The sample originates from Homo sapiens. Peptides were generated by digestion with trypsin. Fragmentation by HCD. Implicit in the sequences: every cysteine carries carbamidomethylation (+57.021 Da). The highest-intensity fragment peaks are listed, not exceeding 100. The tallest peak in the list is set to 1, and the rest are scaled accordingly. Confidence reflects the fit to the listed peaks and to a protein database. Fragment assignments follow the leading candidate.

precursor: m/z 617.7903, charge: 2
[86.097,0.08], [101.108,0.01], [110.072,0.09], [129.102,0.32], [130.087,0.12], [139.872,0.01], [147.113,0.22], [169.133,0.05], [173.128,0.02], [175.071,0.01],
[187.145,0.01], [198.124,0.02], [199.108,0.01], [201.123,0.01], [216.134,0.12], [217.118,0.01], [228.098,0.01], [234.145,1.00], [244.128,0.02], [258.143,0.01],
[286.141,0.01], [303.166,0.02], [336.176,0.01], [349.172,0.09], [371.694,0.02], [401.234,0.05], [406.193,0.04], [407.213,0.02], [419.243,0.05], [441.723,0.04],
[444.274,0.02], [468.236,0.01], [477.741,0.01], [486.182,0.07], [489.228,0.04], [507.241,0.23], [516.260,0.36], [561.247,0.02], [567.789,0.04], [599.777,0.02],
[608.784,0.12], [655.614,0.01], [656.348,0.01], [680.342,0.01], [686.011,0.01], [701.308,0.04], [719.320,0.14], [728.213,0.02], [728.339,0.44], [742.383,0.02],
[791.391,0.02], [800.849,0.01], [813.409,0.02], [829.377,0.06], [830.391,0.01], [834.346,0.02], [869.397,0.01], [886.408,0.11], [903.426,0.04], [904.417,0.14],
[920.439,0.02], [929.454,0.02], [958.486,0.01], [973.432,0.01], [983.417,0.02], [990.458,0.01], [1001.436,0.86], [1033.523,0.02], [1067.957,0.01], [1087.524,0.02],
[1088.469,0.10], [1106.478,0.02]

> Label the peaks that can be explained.
147.113 y1 +K, 234.145 y2 +S, 349.172 y3 +N[+0.9840], 406.193 y4 +G, 507.241 y5 +T, 719.320 y7 +PD, 834.346 y8 +D, 561.247 y10^2 +MR, 401.234 b3 +IMR, 516.260 b4 +D, 728.339 b6 +PD, 886.408 b8 +TG, 1001.436 b9 +N[+0.9840], 1088.469 b10 +S, 129.102 y1-18, 130.087 y1-17, 216.134 y2-18, 217.118 y2-17, 489.228 y5-18, 701.308 y7-18, 983.417 b9-18, 608.784 prec-18^2, 486.182 internal PDTGN[+0.9840], 86.097 L/I immonium, 101.108 K immonium

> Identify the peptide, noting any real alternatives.
IMRDPDTGN[+0.9840]SK (high, 99%)

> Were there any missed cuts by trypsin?
The chain stayed uncut after R3, which makes 1.